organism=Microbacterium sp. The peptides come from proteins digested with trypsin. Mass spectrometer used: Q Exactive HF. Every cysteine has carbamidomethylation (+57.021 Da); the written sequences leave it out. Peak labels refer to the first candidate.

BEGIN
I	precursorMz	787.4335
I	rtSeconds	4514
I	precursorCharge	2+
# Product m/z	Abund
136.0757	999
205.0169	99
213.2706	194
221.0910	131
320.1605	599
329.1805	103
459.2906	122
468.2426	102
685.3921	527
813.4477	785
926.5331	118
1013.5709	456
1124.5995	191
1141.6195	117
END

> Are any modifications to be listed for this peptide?
No modification to report.

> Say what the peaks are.
136.08 is imm(Y) | 813.45 is y8 | 320.16 is b3 | 685.39 is y6 | 1013.57 is y10 | 1124.60 is y11-NH3 | 221.09 is int. GY | 459.29 is y4 | 926.53 is y9 | 1141.62 is y11 | 329.18 is y3-NH3 | 468.24 is int. PEIQ

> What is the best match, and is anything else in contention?
VGYIQSLGAPEIQAK
Estimated probability: 99%

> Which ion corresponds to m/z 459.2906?
Peak m/z 459.2906 -> y4: the last 4 residues (IQAK), charge 1+.

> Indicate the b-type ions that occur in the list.
b3.

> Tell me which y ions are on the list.
y4, y6, y8, y9, y10 and y11.